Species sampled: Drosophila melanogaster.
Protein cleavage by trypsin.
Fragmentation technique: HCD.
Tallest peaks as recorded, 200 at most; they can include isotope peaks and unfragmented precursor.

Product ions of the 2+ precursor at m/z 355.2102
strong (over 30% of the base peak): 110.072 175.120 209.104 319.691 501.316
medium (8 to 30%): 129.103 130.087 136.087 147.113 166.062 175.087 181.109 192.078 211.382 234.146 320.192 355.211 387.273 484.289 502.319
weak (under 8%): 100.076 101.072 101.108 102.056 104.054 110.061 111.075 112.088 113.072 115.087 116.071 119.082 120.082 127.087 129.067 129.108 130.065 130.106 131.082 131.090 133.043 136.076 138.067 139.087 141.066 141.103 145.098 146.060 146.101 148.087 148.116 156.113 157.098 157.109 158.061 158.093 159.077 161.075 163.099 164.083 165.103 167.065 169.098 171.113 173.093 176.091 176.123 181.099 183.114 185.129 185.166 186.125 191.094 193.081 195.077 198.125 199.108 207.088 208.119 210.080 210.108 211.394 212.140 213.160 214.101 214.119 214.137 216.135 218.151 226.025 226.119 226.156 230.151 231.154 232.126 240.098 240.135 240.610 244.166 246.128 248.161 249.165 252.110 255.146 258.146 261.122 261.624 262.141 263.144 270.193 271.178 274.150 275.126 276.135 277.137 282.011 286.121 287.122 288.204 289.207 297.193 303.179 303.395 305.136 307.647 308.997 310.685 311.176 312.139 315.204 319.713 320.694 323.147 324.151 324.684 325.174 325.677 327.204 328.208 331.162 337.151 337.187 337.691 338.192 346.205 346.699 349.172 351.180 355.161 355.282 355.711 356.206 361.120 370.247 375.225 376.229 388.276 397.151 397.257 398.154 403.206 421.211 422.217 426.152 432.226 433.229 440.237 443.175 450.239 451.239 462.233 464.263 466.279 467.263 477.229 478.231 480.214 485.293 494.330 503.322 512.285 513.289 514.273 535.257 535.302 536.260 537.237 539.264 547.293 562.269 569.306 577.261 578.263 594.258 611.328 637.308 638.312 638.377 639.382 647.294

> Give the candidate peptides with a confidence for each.
1. HGGAVLR, 90%

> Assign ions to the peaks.
110.07 immonium H | 111.08 immonium H M+1 | 112.09 immonium R-NH3 | 157.11 y1-H2O+ | 158.09 y1-NH3+ | 175.12 y1+ | 176.12 y1+ M+1 | 252.11 b3+ | 270.19 y2-H2O+ | 271.18 y2-NH3+ | 288.20 y2+ | 289.21 y2+ M+1 | 305.14 b4-H2O+ | 323.15 b4+ | 324.15 b4+ M+1 | 346.21 parent-H2O++ | 346.70 parent-NH3++ | 355.21 parent++ | 355.71 parent++ M+1 | 370.25 y3-NH3+ | 387.27 y3+ | 388.28 y3+ M+1 | 422.22 b5+ | 535.30 b6+